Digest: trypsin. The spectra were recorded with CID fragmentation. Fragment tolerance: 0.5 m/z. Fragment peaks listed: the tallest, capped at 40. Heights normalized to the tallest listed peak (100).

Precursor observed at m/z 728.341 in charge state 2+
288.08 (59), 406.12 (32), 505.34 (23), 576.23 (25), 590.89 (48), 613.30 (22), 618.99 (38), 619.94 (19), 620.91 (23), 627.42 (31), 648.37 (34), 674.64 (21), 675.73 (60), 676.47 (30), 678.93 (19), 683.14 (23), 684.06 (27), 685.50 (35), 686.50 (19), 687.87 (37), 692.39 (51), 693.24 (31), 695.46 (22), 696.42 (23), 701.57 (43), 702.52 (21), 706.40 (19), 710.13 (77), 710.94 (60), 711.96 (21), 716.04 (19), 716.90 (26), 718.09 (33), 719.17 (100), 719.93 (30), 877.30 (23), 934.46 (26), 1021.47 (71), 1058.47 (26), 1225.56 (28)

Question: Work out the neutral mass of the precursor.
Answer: (m/z − 1.00728) × 2 = 1454.667 Da.

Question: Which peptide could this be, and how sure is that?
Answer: TEGFSGSDVAVC[+57.0215]VK (0.99)

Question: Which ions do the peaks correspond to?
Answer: 288.08 [b3], 406.12 [y3], 505.34 [y4], 576.23 [y5], 613.30 [y12^2], 719.17 [parent-18^2], 877.30 [y8], 934.46 [y9], 1021.47 [y10], 1225.56 [y12]

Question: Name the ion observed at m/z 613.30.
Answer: m/z 613.30 represents y12^2, namely the last 12 residues (GFSGSDVAVCVK), charge 2+.

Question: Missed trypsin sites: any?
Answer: No.

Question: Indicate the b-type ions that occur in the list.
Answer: b3.